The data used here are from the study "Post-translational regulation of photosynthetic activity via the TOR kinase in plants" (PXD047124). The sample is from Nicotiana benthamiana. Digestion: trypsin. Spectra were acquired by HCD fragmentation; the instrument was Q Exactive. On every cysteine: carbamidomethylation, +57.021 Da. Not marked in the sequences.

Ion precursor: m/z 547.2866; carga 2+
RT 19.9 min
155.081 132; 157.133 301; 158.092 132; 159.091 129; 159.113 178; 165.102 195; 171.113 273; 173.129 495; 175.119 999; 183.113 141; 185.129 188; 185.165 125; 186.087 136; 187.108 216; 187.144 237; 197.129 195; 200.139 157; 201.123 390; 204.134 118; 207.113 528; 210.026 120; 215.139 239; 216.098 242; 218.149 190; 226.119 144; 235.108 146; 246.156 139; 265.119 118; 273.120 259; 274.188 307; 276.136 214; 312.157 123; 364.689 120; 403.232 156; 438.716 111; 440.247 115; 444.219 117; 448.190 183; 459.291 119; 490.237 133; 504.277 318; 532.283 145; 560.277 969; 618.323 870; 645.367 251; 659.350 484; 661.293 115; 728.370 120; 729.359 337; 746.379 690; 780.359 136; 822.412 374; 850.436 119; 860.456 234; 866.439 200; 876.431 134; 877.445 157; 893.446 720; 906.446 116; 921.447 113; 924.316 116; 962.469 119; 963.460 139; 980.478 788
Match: ISFQNTEVR, 50%; alternatively LSFQNTEVR, 50%
Precursor neutral mass: 1092.559 Da
Peak labels (best match): 158.092 = y1-NH3 | 173.129 = a2 | 175.119 = y1 | 183.113 = b2-H2O | 201.123 = b2 | 207.113 = int(SF-CO) | 216.098 = int(NT) | 235.108 = int(SF) | 274.188 = y2 | 276.136 = int(FQ) | 364.689 = y6-H2O++ | 403.232 = y3 | 438.716 = y7-NH3++ | 504.277 = y4 | 618.323 = y5 | 728.370 = y6-H2O | 729.359 = y6-NH3 | 746.379 = y6 | 876.431 = y7-NH3 | 893.446 = y7 | 962.469 = y8-H2O | 963.460 = y8-NH3 | 980.478 = y8